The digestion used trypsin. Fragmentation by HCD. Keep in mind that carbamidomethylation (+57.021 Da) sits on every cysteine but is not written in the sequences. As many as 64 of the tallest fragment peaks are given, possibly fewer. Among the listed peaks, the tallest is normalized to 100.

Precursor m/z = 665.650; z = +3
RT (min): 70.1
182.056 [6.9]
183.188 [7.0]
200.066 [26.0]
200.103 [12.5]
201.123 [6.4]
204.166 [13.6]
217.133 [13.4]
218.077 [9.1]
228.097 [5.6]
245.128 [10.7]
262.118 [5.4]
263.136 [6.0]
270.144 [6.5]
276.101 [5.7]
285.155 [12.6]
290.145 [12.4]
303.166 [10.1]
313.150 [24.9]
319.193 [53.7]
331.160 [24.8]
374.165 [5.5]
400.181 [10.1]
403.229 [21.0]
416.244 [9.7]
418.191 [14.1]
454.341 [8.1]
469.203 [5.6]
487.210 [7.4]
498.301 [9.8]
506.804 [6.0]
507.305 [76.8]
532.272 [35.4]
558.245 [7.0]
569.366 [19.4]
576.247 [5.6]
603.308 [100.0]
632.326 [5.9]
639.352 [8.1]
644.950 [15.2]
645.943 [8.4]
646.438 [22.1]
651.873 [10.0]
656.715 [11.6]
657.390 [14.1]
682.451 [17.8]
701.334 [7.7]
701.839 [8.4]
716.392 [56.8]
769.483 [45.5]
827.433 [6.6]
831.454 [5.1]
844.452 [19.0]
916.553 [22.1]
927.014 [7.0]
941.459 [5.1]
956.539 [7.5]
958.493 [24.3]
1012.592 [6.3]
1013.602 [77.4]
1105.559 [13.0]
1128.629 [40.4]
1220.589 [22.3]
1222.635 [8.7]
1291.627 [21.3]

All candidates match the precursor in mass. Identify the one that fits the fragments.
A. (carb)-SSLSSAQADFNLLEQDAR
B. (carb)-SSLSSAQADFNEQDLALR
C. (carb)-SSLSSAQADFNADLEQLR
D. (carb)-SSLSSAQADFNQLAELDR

Option D: (carb)-SSLSSAQADFNQLAELDR.

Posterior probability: 0.99
Annotation: 603.308: y5; 716.392: y6; 532.272: y4; 200.066: b2-H2O; 313.150: b3-H2O; 331.160: b3; 958.493: y8; 1220.589: y10; 1291.627: y11; 403.229: y3; 844.452: y7; 418.191: b4; 1105.559: y9; 200.103: internal AQ; 290.145: y2; 303.166: a3; 400.181: b4-H2O; 218.077: b2; 701.839: y12-H2O(2+)+i; 701.334: y12-H2O(2+); 487.210: b5-H2O; 558.245: b6-H2O; 201.123: internal SL; 374.165: internal SSAQ; 262.118: internal FN; 941.459: y8-NH3